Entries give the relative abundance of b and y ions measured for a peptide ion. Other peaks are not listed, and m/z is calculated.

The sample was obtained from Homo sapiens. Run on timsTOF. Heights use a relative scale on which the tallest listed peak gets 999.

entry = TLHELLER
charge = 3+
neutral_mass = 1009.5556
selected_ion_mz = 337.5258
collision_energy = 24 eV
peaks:
x 304.162; height 953; assignment y2 / x 352.198; height 511; assignment b3 / x 398.719; height 999; assignment y6^2
x 417.246; height 542; assignment y3 / x 455.261; height 635; assignment y7^2 / x 481.241; height 349; assignment b4
x 530.330; height 550; assignment y4 / x 594.325; height 596; assignment b5 / x 659.372; height 581; assignment y5
x 796.431; height 318; assignment y6
END

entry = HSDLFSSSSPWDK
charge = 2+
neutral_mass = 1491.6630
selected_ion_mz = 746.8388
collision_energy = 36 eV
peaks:
x 262.140; height 831; assignment y2 / x 340.125; height 671; assignment b3 / x 453.209; height 576; assignment b4
x 545.272; height 304; assignment y4 / x 600.278; height 464; assignment b5 / x 632.304; height 839; assignment y5
x 687.310; height 503; assignment b6 / x 719.336; height 296; assignment y6 / x 774.342; height 296; assignment b7
x 806.368; height 352; assignment y7 / x 861.374; height 567; assignment b8 / x 893.400; height 288; assignment y8
x 948.406; height 567; assignment b9 / x 1040.468; height 583; assignment y9 / x 1045.458; height 304; assignment b10
x 1153.552; height 512; assignment y10 / x 1231.538; height 368; assignment b11 / x 1268.579; height 376; assignment y11
x 1346.565; height 695; assignment b12 / x 1355.611; height 999; assignment y12
END

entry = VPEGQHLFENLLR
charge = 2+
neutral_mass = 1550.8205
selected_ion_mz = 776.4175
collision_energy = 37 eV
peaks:
x 383.193; height 556; assignment b4 / x 511.251; height 681; assignment b5 / x 515.330; height 232; assignment y4
x 644.373; height 337; assignment y5 / x 648.310; height 999; assignment b6 / x 761.394; height 708; assignment b7
x 791.441; height 648; assignment y6 / x 904.525; height 496; assignment y7 / x 908.462; height 536; assignment b8
x 1037.505; height 245; assignment b9 / x 1041.584; height 728; assignment y8 / x 1151.548; height 271; assignment b10
x 1169.643; height 318; assignment y9 / x 1226.664; height 251; assignment y10 / x 1355.707; height 245; assignment y11
END

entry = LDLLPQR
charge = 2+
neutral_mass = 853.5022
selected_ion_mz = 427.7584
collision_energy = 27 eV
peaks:
x 229.118; height 301; assignment b2 / x 342.202; height 399; assignment b3 / x 400.230; height 999; assignment y3
x 455.286; height 195; assignment b4 / x 513.314; height 597; assignment y4 / x 626.398; height 720; assignment y5
x 741.425; height 221; assignment y6
END

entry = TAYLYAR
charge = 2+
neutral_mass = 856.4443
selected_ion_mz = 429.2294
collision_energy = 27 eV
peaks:
x 336.155; height 170; assignment b3 / x 409.219; height 558; assignment y3 / x 449.239; height 222; assignment b4
x 522.303; height 441; assignment y4 / x 685.367; height 999; assignment y5 / x 756.404; height 550; assignment y6
END

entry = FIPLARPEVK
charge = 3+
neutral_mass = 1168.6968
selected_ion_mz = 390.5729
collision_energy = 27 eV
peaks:
x 375.224; height 161; assignment y3 / x 406.753; height 999; assignment y7^2 / x 455.279; height 716; assignment y8^2
x 472.277; height 406; assignment y4 / x 628.378; height 251; assignment y5 / x 699.415; height 973; assignment y6
x 795.488; height 477; assignment b7 / x 812.499; height 870; assignment y7 / x 909.552; height 367; assignment y8
END

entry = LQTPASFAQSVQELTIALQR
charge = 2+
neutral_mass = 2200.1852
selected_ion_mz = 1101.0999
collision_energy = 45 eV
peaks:
x 598.320; height 261; assignment b6 / x 600.383; height 239; assignment y5 / x 701.430; height 999; assignment y6
x 944.484; height 388; assignment b9 / x 1690.912; height 246; assignment y15
END